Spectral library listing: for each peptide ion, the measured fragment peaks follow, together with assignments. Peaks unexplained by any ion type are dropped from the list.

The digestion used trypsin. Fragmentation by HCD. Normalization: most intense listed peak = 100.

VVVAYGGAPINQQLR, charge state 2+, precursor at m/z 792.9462
112.087;7 immonium R-NH3
129.065;9 internal-GA
136.075;58 immonium Y
141.101;7 internal-AP-CO
143.117;7 internal-VA-CO
158.092;17 y1-NH3
169.097;7 internal-AP
171.113;17 internal-VA
171.149;69 a2
175.119;54 y1
183.149;19 internal-PI-CO
186.087;7 internal-GGA
199.144;100 b2
207.112;9 internal-AY-CO
211.143;11 internal-PI
228.133;7 internal-IN
235.107;8 internal-AY
243.108;8 internal-NQ
270.180;14 internal-VVA
271.178;6 y2-NH3
278.112;9 internal-YGG
288.204;7 y2
298.212;31 b3
325.186;6 internal-PIN
334.176;8 internal-VAY
349.151;6 internal-AYGG
868.499;31 y7
996.558;13 y9
1053.583;32 y10
1216.638;15 y11
1287.677;12 y12
Probability correct: 0.99

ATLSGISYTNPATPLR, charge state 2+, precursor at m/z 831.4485
136.076;100 immonium Y
143.117;13 internal-GI-CO
145.097;12 a2
155.081;15 b2-H2O
158.092;14 y1-NH3
169.097;9 internal-PA
171.113;11 internal-GI
173.092;21 b2
175.119;65 y1
183.113;10 internal-LS-H2O
183.150;16 internal-PL-CO
187.144;14 internal-TL-CO
197.128;6 internal-TL-H2O
198.088;8 internal-TN-H2O
201.123;16 internal-LS
211.143;14 internal-PL
212.103;8 internal-NP
215.139;12 internal-TL
216.098;11 internal-TN
223.107;7 internal-SY-CO
240.134;16 internal-LSG-H2O
251.103;10 internal-SY
258.145;17 internal-LSG
268.166;21 b3-H2O
270.146;9 internal-PAT
283.141;13 internal-NPA
368.229;33 y3-NH3
385.256;26 y3
412.220;9 b5-H2O
654.394;29 y6
768.434;10 y7
869.484;12 y8
1032.547;12 y9
1119.579;39 y10
1289.681;10 y12
1376.714;12 y13
Probability correct: 0.99